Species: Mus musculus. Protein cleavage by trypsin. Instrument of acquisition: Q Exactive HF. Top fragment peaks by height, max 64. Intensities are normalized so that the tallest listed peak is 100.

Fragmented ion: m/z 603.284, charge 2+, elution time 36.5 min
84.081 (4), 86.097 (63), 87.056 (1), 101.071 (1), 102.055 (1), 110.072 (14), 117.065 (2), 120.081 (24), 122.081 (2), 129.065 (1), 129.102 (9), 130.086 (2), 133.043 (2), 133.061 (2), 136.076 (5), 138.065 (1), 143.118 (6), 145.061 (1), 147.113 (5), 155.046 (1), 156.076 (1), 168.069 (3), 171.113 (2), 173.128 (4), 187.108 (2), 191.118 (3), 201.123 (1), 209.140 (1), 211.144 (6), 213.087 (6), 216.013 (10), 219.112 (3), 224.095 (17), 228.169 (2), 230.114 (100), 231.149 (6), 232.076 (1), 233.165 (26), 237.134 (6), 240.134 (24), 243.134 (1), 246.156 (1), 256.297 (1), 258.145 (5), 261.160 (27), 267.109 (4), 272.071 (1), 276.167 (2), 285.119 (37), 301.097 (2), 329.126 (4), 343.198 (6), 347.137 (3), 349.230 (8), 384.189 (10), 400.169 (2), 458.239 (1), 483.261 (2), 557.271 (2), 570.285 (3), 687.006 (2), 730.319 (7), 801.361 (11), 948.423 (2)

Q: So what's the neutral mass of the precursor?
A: A neutral mass of 1204.553 Da follows from (m/z − 1.00728) × 2.

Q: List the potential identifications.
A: GSLFAC[+57.0215]SVVHE
Assignment confidence: very strong, 99%

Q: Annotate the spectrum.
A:
ion	m/z
y2	285.119
y3	384.189
y4	483.261
y5	570.285
y6	730.319
y7	801.361
y8	948.423
b2	145.061
b3	258.145
y2-H2O	267.109
b3-H2O	240.134
b5-H2O	458.239
a2	117.065
internal SL-CO	173.128
internal SV	187.108
internal FA-CO	191.118
internal SL	201.123
internal VH-CO	209.140
internal FA	219.112
internal AC[+57.0215]	232.076
internal LF-CO	233.165
internal VH	237.134
internal LF	261.160
internal C[+57.0215]SV-H2O	329.126
internal C[+57.0215]SV	347.137
immonium L/I	86.097
immonium E	102.055
immonium H	110.072
immonium F	120.081
immonium C(cam)	133.043